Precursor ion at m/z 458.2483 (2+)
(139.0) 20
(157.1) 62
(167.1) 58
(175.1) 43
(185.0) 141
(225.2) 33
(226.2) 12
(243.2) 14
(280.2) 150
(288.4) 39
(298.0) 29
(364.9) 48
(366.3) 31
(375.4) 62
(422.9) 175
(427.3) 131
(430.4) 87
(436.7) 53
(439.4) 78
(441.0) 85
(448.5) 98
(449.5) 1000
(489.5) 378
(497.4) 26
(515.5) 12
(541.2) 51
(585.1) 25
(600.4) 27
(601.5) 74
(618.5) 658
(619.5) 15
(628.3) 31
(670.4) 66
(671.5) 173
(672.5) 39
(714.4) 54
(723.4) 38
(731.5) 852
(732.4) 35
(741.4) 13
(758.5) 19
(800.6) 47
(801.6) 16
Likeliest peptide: (+26.02)-ASLENSLR
Confidence in the match: 0.75
Other possibilities: none of these (0.25)
Fragment assignments: 167.1 = b_2-H2O | 175.1 = y_1 | 185.0 = b_2 | 280.2 = b_3-H2O | 288.4 = y_2 | 366.3 = y_6++ | 375.4 = y_3 | 427.3 = b_4 | 449.5 = prec-H2O++ | 489.5 = y_4 | 541.2 = b_5 | 601.5 = y_5-NH3 | 618.5 = y_5 | 619.5 = y_5 iso1 | 628.3 = b_6 | 723.4 = b_7-H2O | 731.5 = y_6 | 732.4 = y_6 iso1 | 741.4 = b_7 | 800.6 = y_7-H2O

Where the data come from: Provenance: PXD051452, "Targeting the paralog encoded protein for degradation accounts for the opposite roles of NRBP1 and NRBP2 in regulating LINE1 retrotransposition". The sample analysed here came from Homo sapiens. Experimental condition: strain: MCF-7; material: cells; extract: immunoprecipitate, in-gel trypsin digest. Proteolytic enzyme: trypsin. Fragments were measured at unit resolution, so match them within 0.5 m/z.